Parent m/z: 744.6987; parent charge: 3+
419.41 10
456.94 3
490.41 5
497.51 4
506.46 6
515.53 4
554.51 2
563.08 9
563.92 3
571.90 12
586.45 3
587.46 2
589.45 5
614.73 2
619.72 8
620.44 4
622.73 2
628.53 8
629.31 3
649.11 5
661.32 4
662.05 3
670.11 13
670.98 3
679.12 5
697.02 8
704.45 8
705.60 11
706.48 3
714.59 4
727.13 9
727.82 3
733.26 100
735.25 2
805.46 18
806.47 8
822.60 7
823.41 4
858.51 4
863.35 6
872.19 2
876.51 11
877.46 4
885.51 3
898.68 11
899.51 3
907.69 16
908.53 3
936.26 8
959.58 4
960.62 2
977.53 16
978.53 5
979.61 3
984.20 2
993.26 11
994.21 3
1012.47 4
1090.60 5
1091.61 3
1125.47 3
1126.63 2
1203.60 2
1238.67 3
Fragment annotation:
419.41  y4
490.41  y5
589.45  y6
704.45  y7
805.46  y8
876.51  y9
977.53  y10
1090.60  y11
571.90  b10^2
628.53  b11^2
714.59  b13^2
822.60  b15^2
907.69  b17^2
993.26  b19^2
858.51  y9-18
959.58  y10-18
1012.47  b9-17
563.08  b10-18^2
1238.67  b11-17
670.11  b12-18^2
705.60  b13-18^2
898.68  b17-18^2
806.47  y8 iso1
877.46  y9 iso1
960.62  y10-18 iso1
978.53  y10 iso1
1091.61  y11 iso1
Potential peptides:
1. QM[+15.9949]TEADHTVIITATDVAGNTK [98%]
PTMs: oxidation on M2
Elemental formula: C92H154N26O36S
Calculated mass: 2231.0740 Da
Cleavages seen: 9 of 20
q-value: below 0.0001
Order not fixed by the main ion series: Q1-I10, G18-N19, T20-K21

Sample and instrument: Organisms in this study: Bathymodiolus thermophilus and Bathymodiolus azoricus. Sample details: material: gill tissue. The peptides result from digestion with trypsin. Fragment masses are of low resolution, good to about 0.5 m/z.